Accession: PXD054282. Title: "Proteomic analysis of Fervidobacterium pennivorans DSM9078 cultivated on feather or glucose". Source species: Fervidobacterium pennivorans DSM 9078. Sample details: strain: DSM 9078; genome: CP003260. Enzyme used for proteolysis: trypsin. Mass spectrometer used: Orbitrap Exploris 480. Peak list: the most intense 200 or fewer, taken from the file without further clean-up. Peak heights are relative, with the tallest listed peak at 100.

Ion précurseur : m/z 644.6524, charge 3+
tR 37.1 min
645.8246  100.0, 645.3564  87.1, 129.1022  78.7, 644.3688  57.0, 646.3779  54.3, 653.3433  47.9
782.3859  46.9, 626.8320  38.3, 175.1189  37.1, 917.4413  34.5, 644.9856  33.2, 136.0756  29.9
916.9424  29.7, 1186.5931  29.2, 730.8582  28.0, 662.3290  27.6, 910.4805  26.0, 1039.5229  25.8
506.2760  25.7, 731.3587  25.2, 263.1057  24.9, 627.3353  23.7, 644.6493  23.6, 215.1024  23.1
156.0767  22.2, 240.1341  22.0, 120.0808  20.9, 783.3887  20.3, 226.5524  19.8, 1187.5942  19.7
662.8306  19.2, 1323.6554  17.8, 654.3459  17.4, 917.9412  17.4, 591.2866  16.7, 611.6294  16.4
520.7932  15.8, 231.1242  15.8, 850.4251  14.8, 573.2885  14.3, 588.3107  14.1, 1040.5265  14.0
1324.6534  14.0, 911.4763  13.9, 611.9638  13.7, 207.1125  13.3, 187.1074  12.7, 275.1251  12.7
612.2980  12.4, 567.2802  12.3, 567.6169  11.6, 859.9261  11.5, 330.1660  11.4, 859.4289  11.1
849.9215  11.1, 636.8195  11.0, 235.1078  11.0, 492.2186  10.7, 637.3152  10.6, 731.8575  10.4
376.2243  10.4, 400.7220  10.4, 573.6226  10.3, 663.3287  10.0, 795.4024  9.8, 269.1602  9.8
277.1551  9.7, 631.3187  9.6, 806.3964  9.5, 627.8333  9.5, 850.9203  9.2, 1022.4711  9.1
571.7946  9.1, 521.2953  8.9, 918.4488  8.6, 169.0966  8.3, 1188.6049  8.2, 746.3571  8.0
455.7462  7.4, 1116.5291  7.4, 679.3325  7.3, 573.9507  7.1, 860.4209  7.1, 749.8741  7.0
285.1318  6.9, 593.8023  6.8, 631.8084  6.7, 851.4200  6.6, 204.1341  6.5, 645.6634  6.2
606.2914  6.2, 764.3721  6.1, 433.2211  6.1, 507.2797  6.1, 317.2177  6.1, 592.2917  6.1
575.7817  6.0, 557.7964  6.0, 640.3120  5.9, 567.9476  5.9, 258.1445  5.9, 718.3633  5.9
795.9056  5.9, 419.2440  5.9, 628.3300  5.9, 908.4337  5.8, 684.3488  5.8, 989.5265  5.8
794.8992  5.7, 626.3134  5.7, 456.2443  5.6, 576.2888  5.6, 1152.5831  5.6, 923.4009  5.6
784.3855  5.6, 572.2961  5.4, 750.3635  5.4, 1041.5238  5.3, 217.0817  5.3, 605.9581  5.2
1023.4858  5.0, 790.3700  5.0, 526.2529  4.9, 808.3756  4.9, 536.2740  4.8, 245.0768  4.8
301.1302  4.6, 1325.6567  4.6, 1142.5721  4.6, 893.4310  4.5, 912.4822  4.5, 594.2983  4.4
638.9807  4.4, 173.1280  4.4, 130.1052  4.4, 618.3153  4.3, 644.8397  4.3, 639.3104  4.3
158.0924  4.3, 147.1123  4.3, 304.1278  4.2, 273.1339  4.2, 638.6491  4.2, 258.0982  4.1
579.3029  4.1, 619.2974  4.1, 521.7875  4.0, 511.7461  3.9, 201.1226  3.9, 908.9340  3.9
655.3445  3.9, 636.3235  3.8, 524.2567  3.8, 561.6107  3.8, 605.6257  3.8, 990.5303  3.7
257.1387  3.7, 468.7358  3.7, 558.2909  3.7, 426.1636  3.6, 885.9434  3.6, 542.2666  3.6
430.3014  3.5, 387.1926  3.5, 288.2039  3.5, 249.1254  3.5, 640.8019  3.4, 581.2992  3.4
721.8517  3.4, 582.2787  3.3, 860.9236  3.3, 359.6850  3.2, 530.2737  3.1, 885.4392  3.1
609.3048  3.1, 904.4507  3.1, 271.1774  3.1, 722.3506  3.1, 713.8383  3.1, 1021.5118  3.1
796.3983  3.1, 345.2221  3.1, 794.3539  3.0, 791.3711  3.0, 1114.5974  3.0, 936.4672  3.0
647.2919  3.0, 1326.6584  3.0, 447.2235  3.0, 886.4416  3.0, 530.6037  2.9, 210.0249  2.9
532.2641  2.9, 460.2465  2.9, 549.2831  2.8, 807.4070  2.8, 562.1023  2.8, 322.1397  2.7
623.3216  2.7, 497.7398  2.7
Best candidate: VDEKHHFEKEFSMLR
Probability: 0.99
Other possibilities: none found
Theoretical neutral mass: 1930.9360 Da
Error: -0.3 ppm
Share of listed intensity explained: 50%
Backbone bonds with an ion: 14 of 14
Protein: Phosphate-specific transport system accessory protein PhoU (Ferpe_1798, H9UEA8)
Species: Fervidobacterium pennivorans
Order not shown by the fragments: none
Ions assigned: 175.12 -> y1 | 288.20 -> y2 | 419.24 -> y3 | 506.28 -> y4 | 653.34 -> y5 | 782.39 -> y6 | 910.48 -> y7 | 455.75 -> y7 2+ | 1039.52 -> y8 | 1186.59 -> y9 | 593.80 -> y9 2+ | 1323.66 -> y10 | 662.33 -> y10 2+ | 730.86 -> y11 2+ | 794.90 -> y12 2+ | 530.27 -> y12 3+ | 859.43 -> y13 2+ | 573.29 -> y13 3+ | 916.94 -> y14 2+ | 611.63 -> y14 3+ | 215.10 -> b2 | 609.30 -> b5 | 746.36 -> b6 | 893.43 -> b7 | 1022.47 -> b8 | 575.78 -> b9 2+ | 640.31 -> b10 2+ | 713.84 -> b11 2+ | 158.09 -> y1-NH3 | 271.18 -> y2-NH3 | 636.32 -> y5-NH3 | 764.37 -> y6-H2O | 1021.51 -> y8-H2O | 721.85 -> y11-H2O 2+ | 850.43 -> y13-H2O 2+ | 908.43 -> y14-NH3 2+ | 591.29 -> b5-H2O | 187.11 -> a2 | 718.36 -> a6 | 638.65 -> prec-H2O 3+ | 644.65 -> prec 3+ | 207.11 -> int FS-CO | 217.08 -> int DE-CO | 235.11 -> int FS | 240.13 -> int EK-H2O | 245.08 -> int DE | 258.14 -> int EK | 275.13 -> int HH | 532.26 -> int EKHH | 120.08 -> F immonium | 456.24 -> y7 2+ 13C | 507.28 -> y4 13C | 530.60 -> y12 3+ 13C | 573.62 -> y13 3+ 13C | 576.29 -> b9 2+ 13C | 592.29 -> b5-H2O 13C | 594.30 -> y9 2+ 13C | 611.96 -> y14 3+ 13C | 612.30 -> y14 3+ 13C2 | 638.98 -> prec-H2O 3+ 13C | 639.31 -> prec-H2O 3+ 13C2 | 644.99 -> prec 3+ 13C | 654.35 -> y5 13C | 655.34 -> y5 13C2 | 662.83 -> y10 2+ 13C | 663.33 -> y10 2+ 13C2 | 722.35 -> y11-H2O 2+ 13C | 731.36 -> y11 2+ 13C | 731.86 -> y11 2+ 13C2 | 783.39 -> y6 13C | 784.39 -> y6 13C2 | 795.40 -> y12 2+ 13C | 795.91 -> y12 2+ 13C2 | 850.92 -> y13-H2O 2+ 13C | 851.42 -> y13-H2O 2+ 13C2 | 859.93 -> y13 2+ 13C | 860.42 -> y13 2+ 13C2 | 860.92 -> y13 2+ 13C3 | 908.93 -> y14-NH3 2+ 13C | 911.48 -> y7 13C | 912.48 -> y7 13C2 | 917.44 -> y14 2+ 13C | 917.94 -> y14 2+ 13C2 | 918.45 -> y14 2+ 13C3 | 1040.53 -> y8 13C | 1041.52 -> y8 13C2 | 1187.59 -> y9 13C | 1188.60 -> y9 13C2 | 1324.65 -> y10 13C | 1325.66 -> y10 13C2 | 1326.66 -> y10 13C3